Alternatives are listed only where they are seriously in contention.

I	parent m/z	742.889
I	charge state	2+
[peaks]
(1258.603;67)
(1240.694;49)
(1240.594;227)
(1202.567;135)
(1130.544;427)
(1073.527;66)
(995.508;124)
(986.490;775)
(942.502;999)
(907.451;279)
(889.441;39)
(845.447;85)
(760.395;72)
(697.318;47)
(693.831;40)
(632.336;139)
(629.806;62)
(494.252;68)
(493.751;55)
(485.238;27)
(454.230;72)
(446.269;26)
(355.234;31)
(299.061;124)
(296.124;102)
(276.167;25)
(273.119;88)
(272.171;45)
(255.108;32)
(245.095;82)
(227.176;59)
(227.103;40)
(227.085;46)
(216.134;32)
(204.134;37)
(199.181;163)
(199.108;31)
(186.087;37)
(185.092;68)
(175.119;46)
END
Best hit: LLQGSPEQGEAVTR 99%
Molecular formula: C62H105N19O23
Calculated monoisotopic mass: 1483.7631 Da
Bonds covered: 10 of 13
From protein: U6 snRNA (guanine-N(2))-methyltransferase THUMPD2 (Thumpd2, Q9CZB3)
Neutral mass: 1483.763 Da
What each peak is:
* 175.12 = y1
* 185.09 = int SP
* 186.09 = int QG
* 199.11 = int PE-CO
* 199.18 = a2
* 227.10 = int PE
* 227.18 = b2
* 255.11 = int QGS-H2O
* 273.12 = int QGS
* 276.17 = y2
* 355.23 = b3
* 446.27 = y4
* 485.24 = y9-NH3^2+
* 493.75 = y9^2+
* 494.25 = y9^2+ 13C
* 629.81 = y12^2+
* 632.34 = y6
* 760.40 = y7
* 889.44 = y8
* 986.49 = y9
* 1073.53 = y10
* 1130.54 = y11
* 1240.59 = y12-H2O
* 1258.60 = y12

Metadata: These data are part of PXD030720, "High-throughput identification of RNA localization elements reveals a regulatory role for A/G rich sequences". The biological material was derived from Mus musculus. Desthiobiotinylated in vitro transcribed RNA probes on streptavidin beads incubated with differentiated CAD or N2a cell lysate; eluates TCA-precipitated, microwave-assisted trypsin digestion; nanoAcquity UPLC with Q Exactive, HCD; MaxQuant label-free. Cleavage enzyme: trypsin. For these measurements the instrument was Q Exactive HF. Fragments with a clear isotope pattern were recalculated as singly charged ions.